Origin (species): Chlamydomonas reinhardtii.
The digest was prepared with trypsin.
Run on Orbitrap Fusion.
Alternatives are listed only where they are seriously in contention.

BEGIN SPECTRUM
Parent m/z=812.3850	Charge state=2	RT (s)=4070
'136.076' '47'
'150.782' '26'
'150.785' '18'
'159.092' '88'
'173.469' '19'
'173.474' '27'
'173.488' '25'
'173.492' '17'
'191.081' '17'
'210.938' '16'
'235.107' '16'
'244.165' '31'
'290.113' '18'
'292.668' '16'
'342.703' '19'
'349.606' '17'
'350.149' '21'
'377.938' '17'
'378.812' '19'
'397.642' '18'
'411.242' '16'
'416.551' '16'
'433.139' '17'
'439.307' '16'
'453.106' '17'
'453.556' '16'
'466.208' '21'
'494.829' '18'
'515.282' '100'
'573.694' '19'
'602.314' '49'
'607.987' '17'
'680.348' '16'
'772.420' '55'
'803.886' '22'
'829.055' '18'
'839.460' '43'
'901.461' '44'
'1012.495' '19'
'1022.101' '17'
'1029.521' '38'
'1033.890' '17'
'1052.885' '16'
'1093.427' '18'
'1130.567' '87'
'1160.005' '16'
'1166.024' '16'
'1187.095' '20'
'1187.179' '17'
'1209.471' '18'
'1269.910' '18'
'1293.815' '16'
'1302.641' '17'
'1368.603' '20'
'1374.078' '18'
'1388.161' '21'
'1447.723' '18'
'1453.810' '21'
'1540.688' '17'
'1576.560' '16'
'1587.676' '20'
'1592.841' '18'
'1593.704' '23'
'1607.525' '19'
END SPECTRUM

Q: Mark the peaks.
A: 244.165 y2, 515.282 y5, 602.314 y6, 772.420 y8, 901.461 y9, 1029.521 y10, 1130.567 y11, 1012.495 y10-17, 290.113 b3-18, 136.076 imm Y, 159.092 imm W

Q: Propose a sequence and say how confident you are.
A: GSYWTQEGLSPSSPK
Probability: 0.99